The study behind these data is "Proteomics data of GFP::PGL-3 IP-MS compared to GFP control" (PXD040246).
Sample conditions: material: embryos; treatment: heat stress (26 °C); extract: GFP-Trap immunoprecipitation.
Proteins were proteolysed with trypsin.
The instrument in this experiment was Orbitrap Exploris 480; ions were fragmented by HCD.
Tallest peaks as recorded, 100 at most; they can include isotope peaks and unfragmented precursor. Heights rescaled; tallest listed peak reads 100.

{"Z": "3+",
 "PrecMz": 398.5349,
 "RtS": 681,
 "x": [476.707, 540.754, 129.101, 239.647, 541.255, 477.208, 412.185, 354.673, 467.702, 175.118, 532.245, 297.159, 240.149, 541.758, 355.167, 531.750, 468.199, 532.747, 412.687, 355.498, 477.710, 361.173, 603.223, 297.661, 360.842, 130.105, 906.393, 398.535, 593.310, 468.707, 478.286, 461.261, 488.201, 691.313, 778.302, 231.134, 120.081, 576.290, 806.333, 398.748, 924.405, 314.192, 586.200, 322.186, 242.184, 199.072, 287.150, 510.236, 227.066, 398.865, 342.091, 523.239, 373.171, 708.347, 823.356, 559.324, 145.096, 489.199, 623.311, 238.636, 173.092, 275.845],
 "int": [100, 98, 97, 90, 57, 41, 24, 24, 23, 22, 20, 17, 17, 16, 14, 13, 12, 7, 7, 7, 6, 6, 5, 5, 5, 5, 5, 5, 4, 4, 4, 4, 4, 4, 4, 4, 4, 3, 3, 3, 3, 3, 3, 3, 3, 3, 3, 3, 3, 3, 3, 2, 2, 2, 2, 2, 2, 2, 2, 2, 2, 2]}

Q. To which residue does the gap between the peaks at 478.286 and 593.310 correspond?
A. The match is aspartate (D): gap 115.024, residue mass 115.027.

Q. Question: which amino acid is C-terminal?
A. It is arginine (R).

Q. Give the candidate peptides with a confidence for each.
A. IKEDDDFRR
Est. probability: 99%
Close rivals: n/a

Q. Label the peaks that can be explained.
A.
y1	175.118
y3	478.286
y3(2+)	239.647
y4	593.310
y4(2+)	297.159
y5(2+)	354.673
y6	823.356
y6(2+)	412.185
y7(2+)	476.707
y8(2+)	540.754
b2	242.184
b8(2+)	510.236
y2-NH3	314.192
y3-NH3	461.261
y3-NH3(2+)	231.134
y4-NH3	576.290
y5-NH3	691.313
y6-NH3	806.333
y7-H2O(2+)	467.702
y8-H2O(2+)	531.750
y8-NH3(2+)	532.245
precursor(3+)	398.535
KED internal	373.171
immonium F	120.081
y3(2+)+i	240.149
y4(2+)+i	297.661
precursor(3+)+i	398.865
y6(2+)+i	412.687
y7-H2O(2+)+i	468.199
y7(2+)+i	477.208
y7(2+)+2i	477.710
y8-NH3(2+)+i	532.747
y8(2+)+i	541.255
y8(2+)+2i	541.758

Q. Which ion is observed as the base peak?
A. What appears at m/z 476.707 is y7(2+), namely the last 7 residues (EDDDFRR), charge 2+.

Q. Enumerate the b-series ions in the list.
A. b2 and b8.

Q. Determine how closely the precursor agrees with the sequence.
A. A theoretical m/z of 398.5352 puts the error at -0.7 ppm.